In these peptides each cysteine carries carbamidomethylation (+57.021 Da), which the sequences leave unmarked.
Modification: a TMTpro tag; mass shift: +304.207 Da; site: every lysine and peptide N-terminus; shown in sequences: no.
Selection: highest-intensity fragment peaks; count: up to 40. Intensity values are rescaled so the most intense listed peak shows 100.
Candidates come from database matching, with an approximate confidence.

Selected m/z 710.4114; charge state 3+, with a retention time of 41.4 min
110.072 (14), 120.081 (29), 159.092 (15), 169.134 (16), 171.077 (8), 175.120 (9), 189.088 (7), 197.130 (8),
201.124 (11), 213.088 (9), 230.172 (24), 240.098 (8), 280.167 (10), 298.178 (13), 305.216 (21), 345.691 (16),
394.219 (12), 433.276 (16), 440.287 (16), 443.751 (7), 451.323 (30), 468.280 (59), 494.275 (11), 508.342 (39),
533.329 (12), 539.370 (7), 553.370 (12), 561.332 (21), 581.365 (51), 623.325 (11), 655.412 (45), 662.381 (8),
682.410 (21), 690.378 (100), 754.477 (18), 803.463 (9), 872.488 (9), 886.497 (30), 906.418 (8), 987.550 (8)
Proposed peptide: QQEPVTSTSLVFGK (99%)
Calculated mass: 2128.2025 Da; Error: +4.6 ppm; Intensity explained: 58%; Cleavages seen: 9 of 13; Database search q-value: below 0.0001; Protein: Nuclear pore complex protein Nup153 (Nup153, E9Q3G8); Location: 1096-1109; Observed mass: 2128.212 Da; Order taken from the database: P4-V5, S7-L10
Ions assigned: immonium F 120.081, internal PV-CO 169.134, internal TS-H2O 171.077, internal TS 189.088, internal PV 197.130, internal VT 201.124, internal PVT-H2O 280.167, internal PVT 298.178, cleaved tag 305.216, b(1) 433.276, y(1) 451.323, y(2) 508.342, a(2) 533.329, b(2) 561.332, y(3) 655.412, a(3) 662.381, b(3) 690.378, y(4) 754.477, b(5) 886.497, b(6) 987.550

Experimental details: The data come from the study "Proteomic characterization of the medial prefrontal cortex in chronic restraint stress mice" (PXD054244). This sample is of Mus musculus origin. Sample details: material: medial prefrontal cortex. Protease for the digest: trypsin. Data were collected on Orbitrap Fusion Lumos.